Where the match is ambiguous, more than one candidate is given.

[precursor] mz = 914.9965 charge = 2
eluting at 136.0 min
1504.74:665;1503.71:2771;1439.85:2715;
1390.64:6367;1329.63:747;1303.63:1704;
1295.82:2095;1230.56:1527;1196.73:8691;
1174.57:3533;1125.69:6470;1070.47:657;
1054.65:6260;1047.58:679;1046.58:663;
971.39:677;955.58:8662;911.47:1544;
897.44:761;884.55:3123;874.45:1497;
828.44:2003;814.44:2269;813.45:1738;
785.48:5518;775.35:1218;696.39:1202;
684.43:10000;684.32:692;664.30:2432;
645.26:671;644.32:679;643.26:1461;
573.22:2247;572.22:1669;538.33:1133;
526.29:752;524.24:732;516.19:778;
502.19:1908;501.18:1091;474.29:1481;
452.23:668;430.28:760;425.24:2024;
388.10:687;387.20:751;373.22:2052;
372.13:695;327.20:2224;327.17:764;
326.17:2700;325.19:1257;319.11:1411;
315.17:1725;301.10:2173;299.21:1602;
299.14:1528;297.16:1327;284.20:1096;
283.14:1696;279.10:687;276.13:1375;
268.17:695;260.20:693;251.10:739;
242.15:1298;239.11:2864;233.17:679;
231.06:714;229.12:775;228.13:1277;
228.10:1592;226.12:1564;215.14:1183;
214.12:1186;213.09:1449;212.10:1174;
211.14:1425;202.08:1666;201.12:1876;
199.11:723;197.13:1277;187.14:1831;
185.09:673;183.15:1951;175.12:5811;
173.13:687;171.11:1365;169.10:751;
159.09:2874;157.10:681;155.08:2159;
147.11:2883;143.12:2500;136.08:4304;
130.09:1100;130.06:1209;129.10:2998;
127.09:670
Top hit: GC(+57.02)TAGSVAAVAVTPLDVLK 0.99
PTMs: carbamidomethylation on C2 | Mass error: +1.1 ppm | Intensity explained: 39% | Cleavages seen: 12 of 18 | Protein match: Mitochondrial glutamate carrier 2 (Slc25a18, Q9DB41) | Residues: 233-251 | Species: Mus musculus | Precursor neutral mass: 1827.978 Da | Peptide ends: one end was not made by the enzyme
Peak identities: y1 147.11; y2 260.20; y4 474.29; y6 684.43; y7 785.48; y8 884.55; y9 955.58; y10 1054.65; y11 1125.69; y12 1196.73; y15 1439.85; b3 319.11; y1-H2O 129.10; y1-NH3 130.09; b3-H2O 301.10; b4-H2O 372.13; b6-H2O 516.19; VAA internal 242.15; AGSV internal 315.17; PLD internal 326.17; PLDV internal 425.24; PLDVL internal 538.33

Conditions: The biological source of the sample is Mus musculus. Conditions of this sample: genotype: wild type. Enzyme used for proteolysis: trypsin. Measured on Q Exactive Plus (HCD).